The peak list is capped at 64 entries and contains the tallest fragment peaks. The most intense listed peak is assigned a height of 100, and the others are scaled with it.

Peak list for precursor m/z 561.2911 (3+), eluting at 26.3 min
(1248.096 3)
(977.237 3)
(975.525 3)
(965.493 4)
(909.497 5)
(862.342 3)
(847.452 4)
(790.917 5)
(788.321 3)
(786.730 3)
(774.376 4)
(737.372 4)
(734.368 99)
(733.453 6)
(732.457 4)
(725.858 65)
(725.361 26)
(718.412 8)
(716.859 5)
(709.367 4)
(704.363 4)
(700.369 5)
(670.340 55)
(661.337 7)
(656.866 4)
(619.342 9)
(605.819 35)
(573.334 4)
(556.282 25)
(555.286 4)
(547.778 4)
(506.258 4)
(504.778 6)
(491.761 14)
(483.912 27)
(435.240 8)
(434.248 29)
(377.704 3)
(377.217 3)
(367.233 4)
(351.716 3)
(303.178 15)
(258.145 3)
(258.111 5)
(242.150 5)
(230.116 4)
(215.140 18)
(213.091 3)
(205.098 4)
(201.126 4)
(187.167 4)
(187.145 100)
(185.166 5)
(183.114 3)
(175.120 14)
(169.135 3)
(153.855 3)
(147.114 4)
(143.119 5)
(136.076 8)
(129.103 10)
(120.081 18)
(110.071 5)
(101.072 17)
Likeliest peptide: TLQEVEDLYRPYR
Confidence: firm
PTMs: none; Molecular formula: C75H116N20O24; Calculated monoisotopic mass: 1680.8471 Da; Error: +2.6 ppm; Bonds covered: 10 of 12; Organism: Acididesulfobacillus acetoxydans; Precursor neutral mass: 1680.851 Da
Peaks accounted for: 101.072 (immonium Q), 136.076 (immonium Y), 175.120 (y1), 187.145 (a2), 215.140 (b2), 230.116 (int(QE-28)), 242.150 (int(LQ)), 258.111 (int(QE)), 377.704 (y5^2+), 434.248 (y6^2+), 435.240 (y3), 491.761 (y7^2+), 555.286 (prec-18^3+), 556.282 (y8^2+), 605.819 (y9^2+), 661.337 (y10-18^2+), 670.340 (y10^2+), 725.361 (y11-18^2+), 725.858 (y11-17^2+), 734.368 (y11^2+), 737.372 (y5-17), 790.917 (y12^2+), 965.493 (y7-17)

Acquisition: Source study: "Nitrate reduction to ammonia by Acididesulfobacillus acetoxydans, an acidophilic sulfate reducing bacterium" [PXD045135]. The sample under study is from Acididesulfobacillus acetoxydans. The sample: strain: DSM 29876; material: cells; medium: anoxic basal medium with glycerol and yeast extract; time: mid-exponential phase; treatment: nitrate as electron acceptor (20 mM nitrate). Proteolysis: trypsin. The instrument in this experiment was Orbitrap Exploris 480; ions were fragmented by HCD.